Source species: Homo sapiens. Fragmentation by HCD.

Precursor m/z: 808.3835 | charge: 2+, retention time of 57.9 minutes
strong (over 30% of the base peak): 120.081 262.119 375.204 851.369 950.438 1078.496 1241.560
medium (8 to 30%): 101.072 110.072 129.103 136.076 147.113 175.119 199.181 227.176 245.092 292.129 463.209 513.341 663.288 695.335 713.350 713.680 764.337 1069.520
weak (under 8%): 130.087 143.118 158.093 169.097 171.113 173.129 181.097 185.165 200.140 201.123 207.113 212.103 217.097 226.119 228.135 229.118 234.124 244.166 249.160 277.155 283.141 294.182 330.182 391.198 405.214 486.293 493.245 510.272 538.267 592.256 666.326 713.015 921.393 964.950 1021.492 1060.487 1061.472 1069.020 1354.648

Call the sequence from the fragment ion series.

The neutral mass of the precursor (m/z 808.3835, 2+) is 1614.752 Da.

Series: y; read from: C-terminus; start: water plus a proton (19.018):
y1 175.119: +156.101 = R
y3 463.209: +288.090 = a gap consistent with C(+57.02) + Q
y4 592.256: +129.047 = E
y5 663.288: +71.032 = A
y6 764.337: +101.049 = T
y7 851.369: +87.032 = S
y8 950.438: +99.069 = V
y9 1078.496: +128.058 = Q
y10 1241.560: +163.064 = Y
y11 1354.648: +113.088 = L/I
How far from the last y ion to MH+? 261.11 = a gap consistent with F + N

b series read N-terminus first; origin at a proton (1.007):
b2 262.119: +261.112 = a gap consistent with F + N
b3 375.204: +113.085 = L/I
b4 538.267: +163.063 = Y
b5 666.326: +128.059 = Q

What the steps support is <261.112>LYQVSTAE<288.090>R; they leave the rest open. L stands for leucine or isoleucine, which have the same mass.

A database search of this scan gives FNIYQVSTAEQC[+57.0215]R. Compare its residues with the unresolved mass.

FN weighs 261.111, for the gap of 261.112.
QC[+57.0215] weighs 288.089, for the gap of 288.090.
Its calculated mass is 1614.746 Da, and the precursor gives 1614.752.

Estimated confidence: confident
Matched peaks:
- y1, 175.12
- y3, 463.21
- y4, 592.26
- y5, 663.29
- y6, 764.34
- y7, 851.37
- y8, 950.44
- y9, 1078.50
- y10, 1241.56
- y11, 1354.65
- b2, 262.12
- b3, 375.20
- b4, 538.27
- b5, 666.33
- y1-NH3, 158.09
- y9-H2O, 1060.49
- y9-NH3, 1061.47
- b2-NH3, 245.09
- a2, 234.12
- a4, 510.27
- internal NI-CO, 200.14
- internal NI, 228.14
- internal IY-CO, 249.16
- internal IY, 277.16
- internal YQ, 292.13
- internal NIY, 391.20
- internal IYQ, 405.21
- immonium Q, 101.07
- immonium F, 120.08
- immonium Y, 136.08